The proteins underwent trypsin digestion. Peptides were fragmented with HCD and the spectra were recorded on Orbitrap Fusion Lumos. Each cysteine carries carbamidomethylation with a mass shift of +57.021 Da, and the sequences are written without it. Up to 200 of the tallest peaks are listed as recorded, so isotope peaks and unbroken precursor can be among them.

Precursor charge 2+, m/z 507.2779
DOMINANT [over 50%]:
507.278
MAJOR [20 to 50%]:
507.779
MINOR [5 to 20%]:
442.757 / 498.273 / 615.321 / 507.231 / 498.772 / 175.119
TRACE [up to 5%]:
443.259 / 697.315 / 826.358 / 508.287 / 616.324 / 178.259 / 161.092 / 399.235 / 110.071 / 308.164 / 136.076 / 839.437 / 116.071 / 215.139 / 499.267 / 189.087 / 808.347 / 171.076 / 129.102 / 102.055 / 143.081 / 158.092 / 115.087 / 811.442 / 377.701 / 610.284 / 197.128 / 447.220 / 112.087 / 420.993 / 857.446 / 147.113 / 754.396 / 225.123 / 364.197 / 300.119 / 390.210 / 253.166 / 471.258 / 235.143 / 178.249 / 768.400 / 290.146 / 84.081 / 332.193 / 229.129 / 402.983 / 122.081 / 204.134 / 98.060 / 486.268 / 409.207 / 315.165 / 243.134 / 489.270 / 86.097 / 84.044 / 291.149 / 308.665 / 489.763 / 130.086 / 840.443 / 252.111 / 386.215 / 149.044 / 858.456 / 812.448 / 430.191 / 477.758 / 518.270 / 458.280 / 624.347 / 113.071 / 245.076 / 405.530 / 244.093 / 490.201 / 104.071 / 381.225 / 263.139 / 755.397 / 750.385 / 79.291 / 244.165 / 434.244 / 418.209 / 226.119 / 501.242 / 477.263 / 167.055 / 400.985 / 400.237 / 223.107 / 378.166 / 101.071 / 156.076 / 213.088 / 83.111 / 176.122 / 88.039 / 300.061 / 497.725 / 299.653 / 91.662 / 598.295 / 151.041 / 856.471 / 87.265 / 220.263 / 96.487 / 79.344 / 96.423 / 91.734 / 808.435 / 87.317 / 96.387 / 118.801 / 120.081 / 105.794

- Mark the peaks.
  * 175.119 = y1
* 390.210 = y4
* 518.270 = y5
* 615.321 = y6
* 308.164 = y6++
* 386.215 = y7++
* 442.757 = y8++
* 243.134 = b2
* 399.235 = b3
* 624.347 = b5
* 768.400 = b7
* 839.437 = b8
* 158.092 = y1-NH3
* 229.129 = y2-NH3
* 501.242 = y5-NH3
* 598.295 = y6-NH3
* 299.653 = y6-NH3++
* 754.396 = y7-NH3
* 377.701 = y7-NH3++
* 434.244 = y8-NH3++
* 225.123 = b2-H2O
* 381.225 = b3-H2O
* 750.385 = b7-H2O
* 102.055 = a1
* 215.139 = a2
* 811.442 = a8
* 498.273 = precursor-H2O++
* 507.278 = precursor++
* 226.119 = int. PQ
* 84.044 = immonium E-H2O
* 86.097 = immonium L/I
* 101.071 = immonium Q
* 112.087 = immonium R-NH3
* 176.122 = y1 iso1
* 308.665 = y6++ iso1
* 400.237 = b3 iso1
* 443.259 = y8++ iso1
* 498.772 = precursor-H2O++ iso1
* 507.779 = precursor++ iso1
* 616.324 = y6 iso1
* 755.397 = y7-NH3 iso1
* 812.448 = a8 iso1
* 840.443 = b8 iso1

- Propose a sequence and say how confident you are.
  ELRPQGSAR (99%)

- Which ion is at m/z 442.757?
  The identity of the m/z 442.757 peak is y8++: the last 8 residues (LRPQGSAR), charge 2+.

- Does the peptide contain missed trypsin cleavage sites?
  Missed cleavages: none.

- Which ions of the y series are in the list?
  y1, y4, y5, y6, y7 and y8.